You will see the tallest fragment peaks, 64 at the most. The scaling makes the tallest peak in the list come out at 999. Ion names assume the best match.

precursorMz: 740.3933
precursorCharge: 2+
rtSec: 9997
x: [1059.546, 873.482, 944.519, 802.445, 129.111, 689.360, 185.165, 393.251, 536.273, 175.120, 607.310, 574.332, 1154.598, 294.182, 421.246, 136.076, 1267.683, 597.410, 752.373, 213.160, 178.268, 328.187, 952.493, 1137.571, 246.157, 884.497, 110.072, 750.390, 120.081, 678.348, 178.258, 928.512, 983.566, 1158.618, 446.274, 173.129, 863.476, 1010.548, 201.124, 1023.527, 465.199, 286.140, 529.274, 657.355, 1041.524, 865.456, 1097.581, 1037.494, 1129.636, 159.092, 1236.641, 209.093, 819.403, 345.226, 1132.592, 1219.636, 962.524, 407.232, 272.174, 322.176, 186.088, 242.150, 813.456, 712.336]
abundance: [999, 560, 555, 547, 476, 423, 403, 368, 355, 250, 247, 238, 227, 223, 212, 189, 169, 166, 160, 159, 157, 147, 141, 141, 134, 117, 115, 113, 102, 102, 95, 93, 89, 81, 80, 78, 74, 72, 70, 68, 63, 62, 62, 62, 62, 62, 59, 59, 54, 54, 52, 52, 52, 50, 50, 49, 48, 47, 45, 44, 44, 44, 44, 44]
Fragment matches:
175.120 → y1 +R
246.157 → y2 +A
345.226 → y3 +V
446.274 → y4 +T
574.332 → y5 +Q
689.360 → y6 +D
802.445 → y7 +L
873.482 → y8 +A
944.519 → y9 +A
1059.546 → y10 +D
1158.618 → y11 +V
209.093 → b2 +(pyro)-QP
322.176 → b3 +L
421.246 → b4 +V
536.273 → b5 +D
607.310 → b6 +A
678.348 → b7 +A
294.182 → a3
393.251 → a4
173.129 → internal-TV-CO
185.165 → internal-LV-CO
201.124 → internal-TV
213.160 → internal-LV
286.140 → internal-VDA
328.187 → internal-LVD
Candidate: (pyro)-QPLVDAALDQTVAR (confidence 99%)
Modifications: cyclisation to pyroglutamate on the N-terminus; Molecular formula: C64H106N18O22; Calculated mass: 1478.7729 Da; Bond coverage: 12 of 13; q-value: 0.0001; From protein: Probable isochorismatase protein (RHE_CH02341, Q2K7R5); Measured neutral mass: 1478.772 Da; Order not fixed by the main ion series: Q1-P2

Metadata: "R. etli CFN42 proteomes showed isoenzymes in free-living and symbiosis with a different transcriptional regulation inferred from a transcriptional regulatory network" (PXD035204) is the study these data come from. The sample was obtained from Rhizobium etli CFN 42. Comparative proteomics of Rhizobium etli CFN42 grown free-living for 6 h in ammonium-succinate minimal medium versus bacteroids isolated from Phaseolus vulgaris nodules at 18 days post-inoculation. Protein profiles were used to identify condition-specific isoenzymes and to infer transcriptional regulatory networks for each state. Sample details: strain: CFN42; material: free-living cells; setting: free-living culture; time: 6 h growth; medium: minimal medium with ammonium chloride and succinate. Enzyme: trypsin. MS2 spectra: HCD, acquired on LTQ.